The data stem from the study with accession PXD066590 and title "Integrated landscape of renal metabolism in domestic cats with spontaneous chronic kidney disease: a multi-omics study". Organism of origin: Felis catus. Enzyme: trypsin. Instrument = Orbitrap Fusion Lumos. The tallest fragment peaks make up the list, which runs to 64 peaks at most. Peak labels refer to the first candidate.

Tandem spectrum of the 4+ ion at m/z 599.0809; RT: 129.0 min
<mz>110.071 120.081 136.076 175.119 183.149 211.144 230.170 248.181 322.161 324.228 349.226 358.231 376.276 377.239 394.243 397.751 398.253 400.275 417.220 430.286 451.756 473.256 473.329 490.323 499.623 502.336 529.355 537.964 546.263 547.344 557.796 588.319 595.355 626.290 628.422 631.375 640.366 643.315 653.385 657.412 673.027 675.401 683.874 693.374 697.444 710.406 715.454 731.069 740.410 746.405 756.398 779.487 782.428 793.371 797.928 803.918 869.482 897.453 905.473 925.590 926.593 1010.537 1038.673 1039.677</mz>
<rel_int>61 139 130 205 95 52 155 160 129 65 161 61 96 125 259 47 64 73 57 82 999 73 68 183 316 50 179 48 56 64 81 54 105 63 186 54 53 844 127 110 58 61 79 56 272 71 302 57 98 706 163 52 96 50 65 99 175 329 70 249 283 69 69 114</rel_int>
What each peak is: y1+ 175.119, y4+ 502.336, y5+ 631.375, y6++ 394.243, y7++ 451.756, y9++ 557.796, y12+++ 499.623, y13+++ 537.964, y16+++ 673.027, b1+ 377.239, b2+ 490.323, b3+ 653.385, b4+ 782.428, b5+ 897.453, b6+ 1010.537, b8++ 640.366, b10++ 746.405, b11++ 803.918, b12+++ 588.319, y11-NH3++ 683.874, y13-NH3++ 797.928, immonium F 120.081, immonium Y 136.076, cleaved tag 230.170
Peptide candidates:
* [TMT6plex]-FIYEDLIRPDDRETLLR [almost certain]
Precursor mass error: -0.4 ppm
Intensity explained: 47%
From protein: Anion exchange protein (SLC4A1, A0ABI7ZBZ1)
Protein positions: 175-191
Taxon: Felis catus
Looks chimeric with: [TMT6plex]-SIVVSPILIPENQR, 3+, precursor 598.69. Ions: y3+ 417.220, b2+ 430.286, b3+ 529.355, y4+ 546.263, b4+ 628.422, y5+ 643.315, b5+ 715.454, y6+ 756.398, y7+ 869.482, b7+ 925.590, b8+ 1038.673